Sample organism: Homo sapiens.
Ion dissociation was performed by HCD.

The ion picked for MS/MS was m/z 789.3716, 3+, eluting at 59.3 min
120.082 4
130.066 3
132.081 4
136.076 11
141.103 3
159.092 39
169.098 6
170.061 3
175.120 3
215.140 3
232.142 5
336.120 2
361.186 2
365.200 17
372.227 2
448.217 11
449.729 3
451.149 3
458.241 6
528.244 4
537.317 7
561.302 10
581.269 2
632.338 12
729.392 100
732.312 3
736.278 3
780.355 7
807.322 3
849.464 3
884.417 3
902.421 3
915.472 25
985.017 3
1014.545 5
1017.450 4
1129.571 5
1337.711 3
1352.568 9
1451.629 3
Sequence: AGGTTSAADGLDGYDVWPAISEGR - 0.99
Formula: C101H152N28O38 | Precursor mass error: +4.5 ppm | Explained intensity: 85% | Backbone bonds with an ion: 13 of 23 | From protein: Arylsulfatase I (ARSI, Q5FYB1) | Position in protein: 358-381 | Species: Homo sapiens
Identified fragments: [(729.392, "y7"), (159.092, "W immonium"), (915.472, "y8"), (365.200, "y7++"), (632.338, "y6"), (136.076, "Y immonium"), (448.217, "y4"), (561.302, "y5"), (1352.568, "b15"), (169.098, "int. PA"), (458.241, "y8++"), (1129.571, "y10"), (232.142, "y2"), (1014.545, "y9"), (1017.450, "b12"), (528.244, "b7-H2O"), (451.149, "int. DGYD"), (732.312, "b9"), (902.421, "b11"), (175.120, "y1"), (884.417, "b11-H2O"), (1451.629, "b16"), (141.103, "int. PA-CO"), (449.729, "y8-NH3++"), (336.120, "int. DGY"), (361.186, "y3")]